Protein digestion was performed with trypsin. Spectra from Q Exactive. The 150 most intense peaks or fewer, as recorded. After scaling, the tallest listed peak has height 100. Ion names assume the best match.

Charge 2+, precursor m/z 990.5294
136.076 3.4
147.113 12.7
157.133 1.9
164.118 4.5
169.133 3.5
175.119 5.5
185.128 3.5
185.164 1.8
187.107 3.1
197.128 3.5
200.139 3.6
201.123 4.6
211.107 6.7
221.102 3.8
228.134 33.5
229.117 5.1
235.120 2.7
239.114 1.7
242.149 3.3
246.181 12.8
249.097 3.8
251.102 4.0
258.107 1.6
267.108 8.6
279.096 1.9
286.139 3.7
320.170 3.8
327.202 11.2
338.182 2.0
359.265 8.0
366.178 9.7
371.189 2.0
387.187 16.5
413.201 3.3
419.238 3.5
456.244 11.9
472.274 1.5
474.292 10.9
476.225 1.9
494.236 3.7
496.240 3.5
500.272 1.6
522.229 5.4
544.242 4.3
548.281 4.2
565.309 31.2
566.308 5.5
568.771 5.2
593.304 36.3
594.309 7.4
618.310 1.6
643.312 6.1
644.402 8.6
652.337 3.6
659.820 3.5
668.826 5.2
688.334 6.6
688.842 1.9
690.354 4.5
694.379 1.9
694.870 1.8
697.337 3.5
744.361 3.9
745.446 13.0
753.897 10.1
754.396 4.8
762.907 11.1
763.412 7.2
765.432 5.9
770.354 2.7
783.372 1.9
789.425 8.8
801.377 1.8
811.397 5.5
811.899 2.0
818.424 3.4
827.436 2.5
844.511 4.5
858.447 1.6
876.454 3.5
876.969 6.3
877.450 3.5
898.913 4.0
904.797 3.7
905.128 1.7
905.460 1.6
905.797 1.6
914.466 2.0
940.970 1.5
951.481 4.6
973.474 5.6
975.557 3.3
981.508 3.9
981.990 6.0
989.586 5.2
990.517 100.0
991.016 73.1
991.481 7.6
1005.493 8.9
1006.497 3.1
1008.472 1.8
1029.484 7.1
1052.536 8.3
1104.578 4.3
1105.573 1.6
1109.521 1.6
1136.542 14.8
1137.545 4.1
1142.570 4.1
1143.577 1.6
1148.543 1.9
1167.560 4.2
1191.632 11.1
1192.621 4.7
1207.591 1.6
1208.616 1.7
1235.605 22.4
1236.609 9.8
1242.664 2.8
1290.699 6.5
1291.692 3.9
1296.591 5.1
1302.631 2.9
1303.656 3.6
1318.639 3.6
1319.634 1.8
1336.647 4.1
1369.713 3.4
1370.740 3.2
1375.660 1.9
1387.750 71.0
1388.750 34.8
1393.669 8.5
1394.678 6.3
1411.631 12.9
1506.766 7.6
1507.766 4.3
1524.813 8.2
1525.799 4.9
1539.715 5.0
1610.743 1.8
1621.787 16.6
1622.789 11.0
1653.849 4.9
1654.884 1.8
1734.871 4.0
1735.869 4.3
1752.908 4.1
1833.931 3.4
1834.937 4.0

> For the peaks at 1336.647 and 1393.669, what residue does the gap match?
The peaks are 57.022 apart, matching glycine (G) with residue mass 57.021.

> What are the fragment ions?
y1 (147.11), int(PV-CO) (169.13), int(VS) (187.11), int(PV) (197.13), a2 (200.14), int(VT) (201.12), b2-NH3 (211.11), b2 (228.13), int(VE) (229.12), int(HP) (235.12), int(EH-CO) (239.11), y2 (246.18), int(EH-H2O) (249.10), int(EH) (267.11), int(GID) (286.14), b3 (327.20), y3 (359.27), int(VEH) (366.18), int(TGID) (387.19), int(PVSE) (413.20), b4 (456.24), y4 (474.29), int(QVEH) (494.24), int(PVSEM) (544.24), a5 (565.31), a5 13C (566.31), b10²⁺ (568.77), b5 (593.30), b5 13C (594.31), b11²⁺ (618.31), int(PVSEMV) (643.31), y6 (644.40), b12-H2O²⁺ (659.82), b12²⁺ (668.83), b13-H2O²⁺ (688.33), b13-H2O²⁺ 13C (688.84), b6 (690.35), y13²⁺ (694.38), b13²⁺ (697.34), y7 (745.45), y14²⁺ (762.91), y14²⁺ 13C (763.41), b7 (789.43), b15²⁺ (811.40), b15²⁺ 13C (811.90), y15-H2O²⁺ (818.42), y15²⁺ (827.44), y8 (844.51), b8-H2O (858.45), b8 (876.45), y16²⁺ (876.97), b8 13C (877.45), y9 (975.56), precursor-H2O²⁺ (981.51), b9 (1005.49), b9 13C (1006.50), y10 (1104.58), y10 13C (1105.57), b10 (1136.54), b10 13C (1137.55), y11 (1191.63), b11 (1235.61), b11 13C (1236.61), y12 (1290.70), y12 13C (1291.69), b12-H2O (1318.64), b12-H2O 13C (1319.63), b12 (1336.65), y13-NH3 (1370.74), b13-H2O (1375.66), y13 (1387.75), y13 13C (1388.75), b13 (1393.67), b13 13C (1394.68), b14 (1506.77), b14 13C (1507.77), y14 (1524.81), b15 (1621.79), b15 13C (1622.79), y15 (1653.85), b16 (1734.87), b16 13C (1735.87), y16 (1752.91), b17 (1833.93), b17 13C (1834.94)

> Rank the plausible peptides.
VQVEHPVSEMVTGIDIVK
Confidence in the match: 0.99

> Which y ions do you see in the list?
y1, y2, y3, y4, y6, y7, y8, y9, y10, y11, y12, y13, y14, y15 and y16.

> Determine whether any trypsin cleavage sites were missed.
Zero missed sites.

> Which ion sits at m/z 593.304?
The peak at m/z 593.304 is assigned to b5, which represents the first 5 residues (VQVEH), charge 1+.